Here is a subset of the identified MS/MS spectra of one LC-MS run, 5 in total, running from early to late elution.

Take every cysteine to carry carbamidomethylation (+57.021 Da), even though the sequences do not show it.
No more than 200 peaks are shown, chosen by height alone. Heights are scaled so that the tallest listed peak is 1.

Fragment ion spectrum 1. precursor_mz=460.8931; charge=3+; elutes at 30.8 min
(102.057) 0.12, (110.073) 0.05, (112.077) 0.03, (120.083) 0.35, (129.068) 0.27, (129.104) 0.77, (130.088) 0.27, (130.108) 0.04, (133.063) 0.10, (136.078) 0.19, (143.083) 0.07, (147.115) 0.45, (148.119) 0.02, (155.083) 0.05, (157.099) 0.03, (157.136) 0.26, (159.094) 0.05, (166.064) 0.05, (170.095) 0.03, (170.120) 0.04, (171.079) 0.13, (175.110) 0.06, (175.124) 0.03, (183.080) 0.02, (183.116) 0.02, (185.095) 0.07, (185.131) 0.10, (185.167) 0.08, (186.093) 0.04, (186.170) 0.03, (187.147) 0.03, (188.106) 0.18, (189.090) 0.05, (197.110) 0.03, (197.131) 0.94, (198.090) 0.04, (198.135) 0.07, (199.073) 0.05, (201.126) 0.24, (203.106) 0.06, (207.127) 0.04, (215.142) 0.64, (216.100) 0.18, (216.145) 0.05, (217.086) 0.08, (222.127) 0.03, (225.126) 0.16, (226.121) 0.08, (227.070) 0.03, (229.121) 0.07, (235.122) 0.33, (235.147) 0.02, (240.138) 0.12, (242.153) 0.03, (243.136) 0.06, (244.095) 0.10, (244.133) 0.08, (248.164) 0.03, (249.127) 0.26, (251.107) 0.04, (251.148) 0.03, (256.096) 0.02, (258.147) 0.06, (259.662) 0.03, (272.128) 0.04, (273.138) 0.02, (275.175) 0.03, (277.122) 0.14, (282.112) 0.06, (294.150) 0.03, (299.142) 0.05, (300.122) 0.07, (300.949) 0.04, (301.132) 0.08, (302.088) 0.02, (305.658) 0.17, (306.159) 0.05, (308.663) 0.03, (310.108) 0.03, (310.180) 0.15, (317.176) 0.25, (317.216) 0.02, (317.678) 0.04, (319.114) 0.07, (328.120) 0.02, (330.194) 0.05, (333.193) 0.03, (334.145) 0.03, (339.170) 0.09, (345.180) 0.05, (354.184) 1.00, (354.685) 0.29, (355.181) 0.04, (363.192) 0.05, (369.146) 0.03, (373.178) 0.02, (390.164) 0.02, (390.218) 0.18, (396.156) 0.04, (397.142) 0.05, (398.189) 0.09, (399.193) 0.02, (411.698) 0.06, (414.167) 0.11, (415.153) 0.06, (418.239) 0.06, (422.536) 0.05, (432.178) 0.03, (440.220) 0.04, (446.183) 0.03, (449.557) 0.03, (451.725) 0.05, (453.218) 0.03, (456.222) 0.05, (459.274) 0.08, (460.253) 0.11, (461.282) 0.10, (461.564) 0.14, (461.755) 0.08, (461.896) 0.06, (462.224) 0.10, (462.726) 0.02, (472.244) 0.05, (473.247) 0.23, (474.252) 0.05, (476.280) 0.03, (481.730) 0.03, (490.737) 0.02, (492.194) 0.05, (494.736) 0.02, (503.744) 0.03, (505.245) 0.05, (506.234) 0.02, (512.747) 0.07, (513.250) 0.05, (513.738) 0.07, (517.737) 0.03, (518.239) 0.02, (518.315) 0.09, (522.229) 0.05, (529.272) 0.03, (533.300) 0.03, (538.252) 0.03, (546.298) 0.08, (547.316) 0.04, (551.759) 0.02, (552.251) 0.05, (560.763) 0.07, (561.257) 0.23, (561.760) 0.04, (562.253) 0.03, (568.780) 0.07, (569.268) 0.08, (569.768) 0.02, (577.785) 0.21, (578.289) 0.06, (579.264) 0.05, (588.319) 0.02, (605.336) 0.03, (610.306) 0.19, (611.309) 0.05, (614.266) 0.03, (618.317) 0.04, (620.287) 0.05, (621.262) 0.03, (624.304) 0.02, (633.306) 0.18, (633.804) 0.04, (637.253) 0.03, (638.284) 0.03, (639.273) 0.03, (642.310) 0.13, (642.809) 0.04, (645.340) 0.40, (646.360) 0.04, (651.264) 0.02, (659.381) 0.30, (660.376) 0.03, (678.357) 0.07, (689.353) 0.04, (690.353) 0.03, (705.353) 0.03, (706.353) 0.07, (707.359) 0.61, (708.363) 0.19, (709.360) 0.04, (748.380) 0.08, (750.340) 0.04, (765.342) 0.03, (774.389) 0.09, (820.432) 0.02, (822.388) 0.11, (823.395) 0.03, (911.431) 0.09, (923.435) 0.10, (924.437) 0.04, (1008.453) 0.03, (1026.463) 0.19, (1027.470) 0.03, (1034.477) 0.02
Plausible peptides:
- EINTTDPHYYK	secure, 99%
Mods: none
Fragment annotation: [(354.18, "y5++"), (129.10, "y1-H2O+"), (215.14, "a2+"), (707.36, "y5+"), (147.12, "y1+"), (354.69, "y5++ M+1"), (130.09, "y1-NH3+"), (561.26, "y9-NH3++"), (473.25, "y3+"), (708.36, "y5+ M+1"), (610.31, "y4+"), (136.08, "imm Y"), (305.66, "y4++"), (225.13, "b2-H2O+"), (310.18, "y2+"), (102.06, "a1+"), (822.39, "y6+"), (923.44, "y7+"), (339.17, "b3-H2O+"), (398.19, "int. PHY"), (512.75, "y8++"), (560.76, "y9-H2O++"), (411.70, "y6++"), (243.14, "b2+"), (474.25, "y3+ M+1"), (216.15, "a2+ M+1"), (611.31, "y4+ M+1"), (513.25, "y8++ M+1"), (456.22, "y3-NH3+"), (306.16, "y4++ M+1"), (110.07, "imm H"), (924.44, "y7+ M+1"), (440.22, "b4-H2O+"), (561.76, "y9-NH3++ M+1"), (709.36, "y5+ M+2"), (130.11, "y1-H2O+ M+1"), (432.18, "int. NTTD"), (453.22, "y7-H2O++"), (503.74, "y8-H2O++"), (823.40, "y6+ M+1"), (399.19, "int. PHY M+1"), (148.12, "y1+ M+1")]
Probably mixed in: FEGEGGAVR (2+, m/z 461.23): b2+ 277.12, b3+ 334.15, y5+ 459.27, y6+ 588.32, y7+ 645.34, y8+ 774.39

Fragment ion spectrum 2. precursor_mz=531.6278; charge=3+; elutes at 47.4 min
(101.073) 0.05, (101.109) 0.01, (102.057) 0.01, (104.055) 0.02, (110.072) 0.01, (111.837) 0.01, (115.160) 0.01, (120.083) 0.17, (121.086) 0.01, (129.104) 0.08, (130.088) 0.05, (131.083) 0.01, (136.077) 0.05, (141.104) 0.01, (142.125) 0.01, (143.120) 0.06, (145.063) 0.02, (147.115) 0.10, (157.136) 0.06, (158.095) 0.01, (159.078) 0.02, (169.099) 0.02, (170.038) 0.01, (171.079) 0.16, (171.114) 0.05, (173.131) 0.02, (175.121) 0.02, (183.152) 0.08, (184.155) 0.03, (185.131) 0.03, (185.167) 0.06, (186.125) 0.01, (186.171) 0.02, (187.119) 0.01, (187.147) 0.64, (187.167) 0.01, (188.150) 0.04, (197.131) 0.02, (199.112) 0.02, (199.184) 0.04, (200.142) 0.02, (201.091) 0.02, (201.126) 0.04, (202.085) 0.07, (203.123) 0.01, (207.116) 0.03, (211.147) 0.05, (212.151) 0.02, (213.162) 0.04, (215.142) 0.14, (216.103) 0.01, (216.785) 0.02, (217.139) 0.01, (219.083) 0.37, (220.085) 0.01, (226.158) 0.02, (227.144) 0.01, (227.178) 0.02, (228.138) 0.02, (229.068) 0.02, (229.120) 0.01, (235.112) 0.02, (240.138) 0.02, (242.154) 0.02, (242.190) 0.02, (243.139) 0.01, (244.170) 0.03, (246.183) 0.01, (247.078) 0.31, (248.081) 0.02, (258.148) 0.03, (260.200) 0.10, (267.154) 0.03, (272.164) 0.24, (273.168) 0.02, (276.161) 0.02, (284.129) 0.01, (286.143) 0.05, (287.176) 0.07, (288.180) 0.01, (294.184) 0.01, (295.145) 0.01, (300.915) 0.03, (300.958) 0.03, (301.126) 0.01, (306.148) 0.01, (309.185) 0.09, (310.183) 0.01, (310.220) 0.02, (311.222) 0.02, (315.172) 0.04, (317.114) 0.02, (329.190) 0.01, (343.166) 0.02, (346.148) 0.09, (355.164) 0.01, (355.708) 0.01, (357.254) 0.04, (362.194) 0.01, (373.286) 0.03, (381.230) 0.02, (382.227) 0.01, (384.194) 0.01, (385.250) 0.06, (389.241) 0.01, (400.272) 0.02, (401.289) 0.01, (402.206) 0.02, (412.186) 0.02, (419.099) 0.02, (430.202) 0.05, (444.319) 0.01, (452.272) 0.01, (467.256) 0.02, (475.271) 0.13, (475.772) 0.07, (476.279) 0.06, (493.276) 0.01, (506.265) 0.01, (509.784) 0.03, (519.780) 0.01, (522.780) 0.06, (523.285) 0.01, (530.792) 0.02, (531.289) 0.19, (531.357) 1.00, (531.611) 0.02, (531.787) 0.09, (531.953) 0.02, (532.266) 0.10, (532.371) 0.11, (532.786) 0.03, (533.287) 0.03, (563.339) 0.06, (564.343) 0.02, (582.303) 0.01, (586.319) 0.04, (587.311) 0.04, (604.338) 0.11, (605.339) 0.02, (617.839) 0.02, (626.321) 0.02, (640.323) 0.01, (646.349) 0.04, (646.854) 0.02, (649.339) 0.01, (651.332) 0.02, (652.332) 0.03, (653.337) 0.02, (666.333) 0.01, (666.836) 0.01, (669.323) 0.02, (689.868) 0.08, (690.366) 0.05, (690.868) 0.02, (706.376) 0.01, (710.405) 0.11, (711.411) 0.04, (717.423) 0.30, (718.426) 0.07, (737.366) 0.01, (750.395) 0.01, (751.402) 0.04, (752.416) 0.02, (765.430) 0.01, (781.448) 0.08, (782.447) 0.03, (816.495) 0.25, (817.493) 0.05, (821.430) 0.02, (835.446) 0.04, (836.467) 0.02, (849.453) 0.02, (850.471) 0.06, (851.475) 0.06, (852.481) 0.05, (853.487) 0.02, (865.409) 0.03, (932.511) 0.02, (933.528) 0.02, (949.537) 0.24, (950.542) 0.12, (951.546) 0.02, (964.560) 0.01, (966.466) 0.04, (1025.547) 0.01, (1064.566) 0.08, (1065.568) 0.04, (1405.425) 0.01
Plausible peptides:
- TLSGGIDPAAFYRPK	secure, 99%
Mods: none
Fragment annotation: [(187.15, "a2+"), (949.54, "y8+"), (120.08, "imm F"), (215.14, "b2+"), (475.27, "y8++"), (950.54, "y8+ M+1"), (710.41, "y5+"), (147.12, "y1+"), (1064.57, "y9+"), (129.10, "y1-H2O+"), (781.45, "y6+"), (689.87, "y13++"), (202.09, "int. SGG"), (475.77, "y8++ M+1"), (563.34, "y4+"), (286.14, "int. GID"), (136.08, "imm Y"), (690.37, "y13++ M+1"), (130.09, "y1-NH3+"), (1065.57, "y9+ M+1"), (188.15, "a2+ M+1"), (835.45, "y7-NH3+"), (711.41, "y5+ M+1"), (315.17, "int. LSGG"), (646.35, "y12++"), (244.17, "y2+"), (782.45, "y6+ M+1"), (258.15, "int. LSG"), (240.14, "int. PAA"), (343.17, "int. GGID"), (951.55, "y8+ M+2"), (626.32, "b7-H2O+"), (564.34, "y4+ M+1"), (617.84, "y11++"), (646.85, "y12++ M+1"), (690.87, "y13++ M+2"), (228.14, "int. GGI"), (226.16, "y2-H2O+"), (932.51, "y8-NH3+"), (197.13, "b2-H2O+"), (400.27, "y3+"), (227.14, "y2-NH3+"), (284.13, "int. DPA"), (121.09, "imm F M+1"), (355.16, "int. DPAA"), (706.38, "int. PAAFYR"), (355.71, "y5++"), (101.11, "imm K")]
Probably mixed in: DMVLQSLEK (2+, m/z 531.79): b2+ 247.08, y2+ 276.16, b3+ 346.15, y3+ 389.24, y4+ 476.28, y5+ 604.34, y6+ 717.42, y7+ 816.50

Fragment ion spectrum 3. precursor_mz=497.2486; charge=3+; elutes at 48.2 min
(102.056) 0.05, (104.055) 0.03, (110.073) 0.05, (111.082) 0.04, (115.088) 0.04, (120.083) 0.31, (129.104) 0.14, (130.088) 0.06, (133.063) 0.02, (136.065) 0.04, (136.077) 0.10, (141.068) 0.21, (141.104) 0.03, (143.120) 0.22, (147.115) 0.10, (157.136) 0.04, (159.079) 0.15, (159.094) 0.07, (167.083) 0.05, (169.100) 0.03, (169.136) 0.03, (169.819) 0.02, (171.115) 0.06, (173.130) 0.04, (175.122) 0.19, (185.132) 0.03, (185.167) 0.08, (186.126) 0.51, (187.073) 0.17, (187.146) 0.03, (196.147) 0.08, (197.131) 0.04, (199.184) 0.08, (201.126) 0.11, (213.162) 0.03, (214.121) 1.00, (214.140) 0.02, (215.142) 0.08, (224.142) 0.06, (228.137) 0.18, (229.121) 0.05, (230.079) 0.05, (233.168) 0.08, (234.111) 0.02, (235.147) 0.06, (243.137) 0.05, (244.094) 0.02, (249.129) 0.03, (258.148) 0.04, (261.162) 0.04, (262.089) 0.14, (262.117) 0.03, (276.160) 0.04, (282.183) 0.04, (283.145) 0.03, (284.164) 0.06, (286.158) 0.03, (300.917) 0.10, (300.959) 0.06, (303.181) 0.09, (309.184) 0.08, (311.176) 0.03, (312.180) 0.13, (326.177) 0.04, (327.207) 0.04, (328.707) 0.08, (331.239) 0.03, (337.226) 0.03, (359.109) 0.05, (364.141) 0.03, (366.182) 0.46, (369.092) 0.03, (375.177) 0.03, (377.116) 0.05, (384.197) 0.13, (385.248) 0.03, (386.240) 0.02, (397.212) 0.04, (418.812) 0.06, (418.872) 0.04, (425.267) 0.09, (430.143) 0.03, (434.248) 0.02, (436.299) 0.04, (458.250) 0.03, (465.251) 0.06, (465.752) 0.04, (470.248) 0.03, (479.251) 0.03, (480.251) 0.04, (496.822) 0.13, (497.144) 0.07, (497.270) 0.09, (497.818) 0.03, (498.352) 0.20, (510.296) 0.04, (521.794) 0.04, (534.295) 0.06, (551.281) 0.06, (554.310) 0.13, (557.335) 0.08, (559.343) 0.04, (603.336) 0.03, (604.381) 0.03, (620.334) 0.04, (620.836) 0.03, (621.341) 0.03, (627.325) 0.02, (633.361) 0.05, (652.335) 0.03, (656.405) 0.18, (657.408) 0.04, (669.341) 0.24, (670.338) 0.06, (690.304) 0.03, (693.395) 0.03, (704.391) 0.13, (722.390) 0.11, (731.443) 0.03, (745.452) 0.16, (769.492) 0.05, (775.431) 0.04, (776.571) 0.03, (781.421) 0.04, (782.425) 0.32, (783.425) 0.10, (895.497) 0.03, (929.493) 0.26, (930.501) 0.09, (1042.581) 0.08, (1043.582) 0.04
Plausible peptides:
- ADGGM(+15.99)LFLDEIHR	secure, 99%
Mods: oxidation on M5
Organism: Carnobacterium maltaromaticum
Fragment annotation: [(782.43, "y6+"), (120.08, "imm F"), (929.49, "y7+"), (669.34, "y5+"), (175.12, "y1+"), (187.07, "b2+"), (159.08, "a2+"), (262.09, "int. GGM(+15.99)"), (554.31, "y4+"), (312.18, "y2+"), (783.43, "y6+ M+1"), (425.27, "y3+"), (930.50, "y7+ M+1"), (1042.58, "y8+"), (670.34, "y5+ M+1"), (465.25, "y7++"), (110.07, "imm H"), (377.12, "int. DGGM(+15.99)"), (230.08, "int. DGG"), (102.06, "imm E"), (620.33, "y11-CH4SO++"), (521.79, "y8++"), (1043.58, "y8+ M+1"), (465.75, "y7++ M+1"), (620.84, "y11-CH4SO++ M+1"), (375.18, "int. GGM(+15.99)L"), (652.34, "y11++"), (104.06, "imm M"), (430.14, "b5-H2O+"), (690.30, "b7-H2O+"), (621.34, "y11-CH4SO++ M+2"), (244.09, "b3+")]

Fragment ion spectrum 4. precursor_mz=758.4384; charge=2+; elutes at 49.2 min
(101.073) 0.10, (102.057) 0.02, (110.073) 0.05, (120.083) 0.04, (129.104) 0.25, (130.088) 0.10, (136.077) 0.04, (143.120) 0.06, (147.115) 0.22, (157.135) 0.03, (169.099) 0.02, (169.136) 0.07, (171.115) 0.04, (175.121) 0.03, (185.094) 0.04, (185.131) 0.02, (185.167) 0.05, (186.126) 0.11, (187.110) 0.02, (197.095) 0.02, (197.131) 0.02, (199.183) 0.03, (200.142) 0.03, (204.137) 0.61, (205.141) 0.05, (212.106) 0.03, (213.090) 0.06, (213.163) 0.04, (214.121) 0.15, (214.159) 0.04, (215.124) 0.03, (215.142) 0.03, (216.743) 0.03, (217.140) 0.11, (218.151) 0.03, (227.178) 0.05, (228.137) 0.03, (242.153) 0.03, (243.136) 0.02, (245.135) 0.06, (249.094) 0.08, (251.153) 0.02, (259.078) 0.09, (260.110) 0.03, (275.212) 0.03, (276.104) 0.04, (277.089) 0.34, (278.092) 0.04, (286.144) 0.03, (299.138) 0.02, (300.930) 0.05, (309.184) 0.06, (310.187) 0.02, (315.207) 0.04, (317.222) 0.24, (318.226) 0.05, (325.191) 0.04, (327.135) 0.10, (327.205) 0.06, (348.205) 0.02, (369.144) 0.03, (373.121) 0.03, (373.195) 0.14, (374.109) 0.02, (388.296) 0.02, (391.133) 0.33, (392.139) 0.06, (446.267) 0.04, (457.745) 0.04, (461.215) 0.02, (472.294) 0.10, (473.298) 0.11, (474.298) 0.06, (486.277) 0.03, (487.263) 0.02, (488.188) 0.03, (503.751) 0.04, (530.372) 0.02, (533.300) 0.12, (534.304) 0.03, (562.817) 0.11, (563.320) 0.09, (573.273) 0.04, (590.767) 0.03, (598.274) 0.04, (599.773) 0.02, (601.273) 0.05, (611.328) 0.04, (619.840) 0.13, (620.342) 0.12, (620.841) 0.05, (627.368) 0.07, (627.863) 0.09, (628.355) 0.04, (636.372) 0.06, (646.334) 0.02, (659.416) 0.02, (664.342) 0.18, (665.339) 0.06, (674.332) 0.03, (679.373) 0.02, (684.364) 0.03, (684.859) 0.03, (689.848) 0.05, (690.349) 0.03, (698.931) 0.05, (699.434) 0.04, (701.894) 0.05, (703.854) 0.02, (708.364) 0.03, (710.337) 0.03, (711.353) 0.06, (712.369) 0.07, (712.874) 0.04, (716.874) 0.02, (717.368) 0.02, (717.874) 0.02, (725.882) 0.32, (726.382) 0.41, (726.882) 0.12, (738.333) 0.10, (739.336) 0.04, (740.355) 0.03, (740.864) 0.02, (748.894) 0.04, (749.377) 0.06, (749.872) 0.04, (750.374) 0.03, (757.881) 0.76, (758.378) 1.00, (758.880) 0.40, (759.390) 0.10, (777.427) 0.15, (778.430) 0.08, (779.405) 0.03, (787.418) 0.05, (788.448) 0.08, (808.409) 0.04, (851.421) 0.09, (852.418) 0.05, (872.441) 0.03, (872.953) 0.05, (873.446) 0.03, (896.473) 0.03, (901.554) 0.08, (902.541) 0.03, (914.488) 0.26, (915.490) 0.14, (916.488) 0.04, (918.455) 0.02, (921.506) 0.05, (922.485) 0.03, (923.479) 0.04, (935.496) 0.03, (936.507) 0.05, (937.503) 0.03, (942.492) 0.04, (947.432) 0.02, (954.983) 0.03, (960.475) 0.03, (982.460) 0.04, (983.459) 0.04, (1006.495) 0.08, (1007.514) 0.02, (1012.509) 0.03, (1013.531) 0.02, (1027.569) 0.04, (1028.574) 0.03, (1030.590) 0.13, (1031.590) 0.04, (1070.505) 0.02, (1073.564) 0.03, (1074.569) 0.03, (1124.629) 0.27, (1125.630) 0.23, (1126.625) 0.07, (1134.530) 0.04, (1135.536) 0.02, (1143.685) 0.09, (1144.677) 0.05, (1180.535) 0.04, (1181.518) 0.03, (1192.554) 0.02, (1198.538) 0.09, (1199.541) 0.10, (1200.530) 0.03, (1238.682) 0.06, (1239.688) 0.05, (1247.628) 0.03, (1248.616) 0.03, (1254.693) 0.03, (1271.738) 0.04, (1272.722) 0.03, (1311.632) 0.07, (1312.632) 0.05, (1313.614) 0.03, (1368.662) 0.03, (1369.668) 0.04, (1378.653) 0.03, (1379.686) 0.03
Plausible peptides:
- LMQLEIEEAALKK	probable, 90%
Mods: none
Fragment annotation: [(129.10, "y1-H2O+"), (147.12, "y1+"), (373.20, "b3+"), (1030.59, "y9+"), (217.14, "a2+"), (130.09, "y1-NH3+"), (101.07, "imm Q"), (627.86, "y11-NH3++"), (1143.69, "y10+"), (901.55, "y8+"), (627.37, "y11-H2O++"), (636.37, "y11++"), (245.14, "b2+"), (701.89, "y12++"), (1271.74, "y11+"), (1031.59, "y9+ M+1"), (486.28, "b4+"), (275.21, "y2+"), (102.06, "imm E"), (388.30, "y3+"), (659.42, "y6+"), (530.37, "y5+")]

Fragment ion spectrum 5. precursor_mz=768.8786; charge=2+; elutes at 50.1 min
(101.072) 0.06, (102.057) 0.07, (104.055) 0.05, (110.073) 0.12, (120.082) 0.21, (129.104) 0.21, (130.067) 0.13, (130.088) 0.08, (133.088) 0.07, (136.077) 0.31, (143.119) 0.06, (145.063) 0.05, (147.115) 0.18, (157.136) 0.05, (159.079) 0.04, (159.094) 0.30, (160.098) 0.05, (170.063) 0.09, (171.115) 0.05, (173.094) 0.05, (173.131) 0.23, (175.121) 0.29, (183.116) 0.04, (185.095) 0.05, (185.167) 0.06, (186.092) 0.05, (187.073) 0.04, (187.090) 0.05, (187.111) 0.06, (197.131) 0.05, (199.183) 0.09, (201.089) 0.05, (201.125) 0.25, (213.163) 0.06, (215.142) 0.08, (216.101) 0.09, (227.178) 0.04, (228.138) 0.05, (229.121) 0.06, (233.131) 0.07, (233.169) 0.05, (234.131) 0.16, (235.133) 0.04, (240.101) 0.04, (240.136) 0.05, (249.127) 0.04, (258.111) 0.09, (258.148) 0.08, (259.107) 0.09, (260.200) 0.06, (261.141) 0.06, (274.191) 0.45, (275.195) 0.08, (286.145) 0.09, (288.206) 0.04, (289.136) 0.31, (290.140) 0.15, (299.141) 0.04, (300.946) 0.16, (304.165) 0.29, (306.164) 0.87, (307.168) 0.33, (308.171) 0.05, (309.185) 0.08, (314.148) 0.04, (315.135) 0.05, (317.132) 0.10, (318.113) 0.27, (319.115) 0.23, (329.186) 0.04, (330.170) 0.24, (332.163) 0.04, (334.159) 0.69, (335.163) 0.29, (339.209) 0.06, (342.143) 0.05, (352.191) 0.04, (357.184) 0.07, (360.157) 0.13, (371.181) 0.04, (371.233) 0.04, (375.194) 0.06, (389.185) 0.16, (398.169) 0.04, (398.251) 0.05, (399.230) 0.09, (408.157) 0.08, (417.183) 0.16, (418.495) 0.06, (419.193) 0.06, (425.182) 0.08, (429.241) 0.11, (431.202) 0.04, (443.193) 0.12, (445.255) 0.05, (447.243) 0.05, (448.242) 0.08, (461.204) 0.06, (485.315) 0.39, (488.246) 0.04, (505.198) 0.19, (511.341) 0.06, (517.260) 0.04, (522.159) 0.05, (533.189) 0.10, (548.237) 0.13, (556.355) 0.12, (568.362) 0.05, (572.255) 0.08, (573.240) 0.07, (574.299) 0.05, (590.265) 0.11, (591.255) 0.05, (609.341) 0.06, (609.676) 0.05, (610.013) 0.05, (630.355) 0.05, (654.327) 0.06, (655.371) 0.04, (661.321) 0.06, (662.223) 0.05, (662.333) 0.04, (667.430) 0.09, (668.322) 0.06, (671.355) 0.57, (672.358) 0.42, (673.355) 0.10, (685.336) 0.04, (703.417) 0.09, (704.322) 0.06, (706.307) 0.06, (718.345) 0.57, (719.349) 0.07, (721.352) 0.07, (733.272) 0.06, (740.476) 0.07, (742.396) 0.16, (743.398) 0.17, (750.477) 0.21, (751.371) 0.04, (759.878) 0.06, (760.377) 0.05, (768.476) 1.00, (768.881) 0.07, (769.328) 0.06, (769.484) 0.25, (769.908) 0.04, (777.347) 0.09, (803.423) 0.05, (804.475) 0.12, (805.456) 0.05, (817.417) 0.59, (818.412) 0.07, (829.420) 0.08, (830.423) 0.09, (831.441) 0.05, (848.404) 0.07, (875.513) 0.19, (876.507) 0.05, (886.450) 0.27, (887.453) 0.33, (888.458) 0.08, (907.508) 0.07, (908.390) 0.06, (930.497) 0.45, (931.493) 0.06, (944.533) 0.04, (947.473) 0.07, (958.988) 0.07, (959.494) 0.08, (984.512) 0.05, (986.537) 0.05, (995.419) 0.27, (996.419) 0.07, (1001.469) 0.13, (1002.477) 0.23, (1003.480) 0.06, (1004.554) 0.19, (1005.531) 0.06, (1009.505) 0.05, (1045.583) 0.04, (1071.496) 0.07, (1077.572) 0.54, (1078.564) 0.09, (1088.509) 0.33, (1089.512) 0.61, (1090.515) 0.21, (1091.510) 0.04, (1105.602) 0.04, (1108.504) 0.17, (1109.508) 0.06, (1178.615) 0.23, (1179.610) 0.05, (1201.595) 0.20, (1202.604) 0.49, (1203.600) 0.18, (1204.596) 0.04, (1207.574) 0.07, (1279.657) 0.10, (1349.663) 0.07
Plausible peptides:
- SLEVISMAEEEGSR	probable, 90%
Mods: none
Fragment annotation: [(175.12, "y1+"), (995.42, "y9+"), (201.13, "b2+"), (330.17, "b3+"), (173.13, "a2+"), (1108.50, "y10+"), (429.24, "b4+"), (777.35, "y7+"), (102.06, "imm E"), (996.42, "y9+ M+1"), (1207.57, "y11+"), (706.31, "y6+"), (908.39, "y8+"), (1109.51, "y10+ M+1"), (831.44, "b8+"), (104.06, "imm M"), (183.12, "b2-H2O+")]

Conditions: Conditions of this sample: material: bacterial cells; medium: meat simulation medium; time: exponential growth phase. Peptides were generated by digestion with trypsin. The peptide ions were fragmented by HCD; the mass spectrometer was Q Exactive HF-X.